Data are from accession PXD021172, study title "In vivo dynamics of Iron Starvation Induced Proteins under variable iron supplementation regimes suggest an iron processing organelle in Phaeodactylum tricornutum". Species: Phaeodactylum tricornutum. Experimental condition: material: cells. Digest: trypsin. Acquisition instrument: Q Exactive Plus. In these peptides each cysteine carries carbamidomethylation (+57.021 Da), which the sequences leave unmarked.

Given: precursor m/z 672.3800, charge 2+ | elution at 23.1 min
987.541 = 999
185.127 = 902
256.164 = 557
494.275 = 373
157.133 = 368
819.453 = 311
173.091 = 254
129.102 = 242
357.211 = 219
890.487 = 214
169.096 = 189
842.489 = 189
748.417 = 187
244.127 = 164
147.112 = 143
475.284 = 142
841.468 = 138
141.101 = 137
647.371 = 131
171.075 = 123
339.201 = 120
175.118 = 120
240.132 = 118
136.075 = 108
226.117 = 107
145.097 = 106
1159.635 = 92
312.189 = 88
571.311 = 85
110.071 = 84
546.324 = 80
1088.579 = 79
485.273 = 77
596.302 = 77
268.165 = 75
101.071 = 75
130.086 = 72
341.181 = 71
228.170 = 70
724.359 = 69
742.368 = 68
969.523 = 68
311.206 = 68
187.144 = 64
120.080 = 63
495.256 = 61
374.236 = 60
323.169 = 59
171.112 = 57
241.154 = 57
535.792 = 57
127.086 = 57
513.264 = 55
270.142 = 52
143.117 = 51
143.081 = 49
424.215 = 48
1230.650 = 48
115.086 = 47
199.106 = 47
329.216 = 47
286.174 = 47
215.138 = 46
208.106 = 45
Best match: IAATPAATTATQVK
Confidence in the match: firm, 99%
Theoretical neutral mass: 1342.7456 Da | Mass error: -0.1 ppm | Share of listed intensity explained: 80% | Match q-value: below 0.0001 | Species: Phaeodactylum tricornutum | Observed mass: 1342.745 Da
Explained peaks:
987.541 = 999 (y10)
185.127 = 902 (b2)
256.164 = 557 (b3)
494.275 = 373 (y10 2+)
157.133 = 368 (a2)
819.453 = 311 (y8)
173.091 = 254 (internal AT)
129.102 = 242 (y1-H2O)
357.211 = 219 (b4)
890.487 = 214 (y9)
169.096 = 189 (internal PA)
842.489 = 189 (?)
748.417 = 187 (y7)
244.127 = 164 (internal AAT)
147.112 = 143 (y1)
475.284 = 142 (y4)
841.468 = 138 (?)
141.101 = 137 (internal PA-CO)
647.371 = 131 (y6)
171.075 = 123 (?)
339.201 = 120 (b4-H2O)
175.118 = 120 (?)
240.132 = 118 (internal PAA)
136.075 = 108 (?)
226.117 = 107 (internal AAT-H2O)
145.097 = 106 (internal AT-CO)
1159.635 = 92 (y12)
312.189 = 88 (?)
571.311 = 85 (y12-H2O 2+)
110.071 = 84 (?)
546.324 = 80 (y5)
1088.579 = 79 (y11)
485.273 = 77 (y10-H2O 2+)
596.302 = 77 (?)
268.165 = 75 (?)
101.071 = 75 (Q immonium)
130.086 = 72 (y1-NH3)
341.181 = 71 (internal AATP)
228.170 = 70 (a3)
724.359 = 69 (?)
742.368 = 68 (?)
969.523 = 68 (y10-H2O)
311.206 = 68 (?)
187.144 = 64 (?)
120.080 = 63 (?)
495.256 = 61 (?)
374.236 = 60 (y3)
323.169 = 59 (?)
171.112 = 57 (internal TP-CO)
241.154 = 57 (?)
535.792 = 57 (y11-H2O 2+)
127.086 = 57 (?)
513.264 = 55 (internal PAATTA)
270.142 = 52 (internal ATP)
143.117 = 51 (?)
143.081 = 49 (internal AA)
424.215 = 48 (?)
1230.650 = 48 (y13)
115.086 = 47 (internal AA-CO)
199.106 = 47 (internal TP)
329.216 = 47 (a4)
286.174 = 47 (?)
215.138 = 46 (?)
208.106 = 45 (?)